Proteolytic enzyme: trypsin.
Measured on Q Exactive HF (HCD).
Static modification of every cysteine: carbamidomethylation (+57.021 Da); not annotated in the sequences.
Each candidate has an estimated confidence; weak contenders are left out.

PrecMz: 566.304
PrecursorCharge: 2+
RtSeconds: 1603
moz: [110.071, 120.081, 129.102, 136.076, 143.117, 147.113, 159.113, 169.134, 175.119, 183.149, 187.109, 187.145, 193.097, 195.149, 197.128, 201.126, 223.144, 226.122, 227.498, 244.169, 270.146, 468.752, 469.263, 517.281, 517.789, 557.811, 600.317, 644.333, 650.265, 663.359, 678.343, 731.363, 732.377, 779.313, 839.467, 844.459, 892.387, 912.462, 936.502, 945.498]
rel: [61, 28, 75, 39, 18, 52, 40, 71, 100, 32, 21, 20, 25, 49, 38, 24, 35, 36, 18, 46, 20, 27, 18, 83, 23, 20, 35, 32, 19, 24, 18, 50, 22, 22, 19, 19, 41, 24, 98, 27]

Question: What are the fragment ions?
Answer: 159.113 (a2); 175.119 (y1); 187.109 (b2); 270.146 (b3-H2O); 644.333 (y6); 731.363 (y7); 844.459 (y8); 945.498 (y9)

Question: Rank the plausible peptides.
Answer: {"SVTISPLDSGR": 0.99}

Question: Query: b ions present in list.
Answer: b2.

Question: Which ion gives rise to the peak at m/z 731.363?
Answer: m/z 731.363 is assigned as y7, that is, the last 7 residues (SPLDSGR), charge 1+.

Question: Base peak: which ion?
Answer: The peak at m/z 175.119 is assigned to y1, which represents the last residue (R), charge 1+.

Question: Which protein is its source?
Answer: Tenascin XB (TNXB, A0AAA9RSG2), residues 2100 to 2110; it is shared, with other genes numbering 1.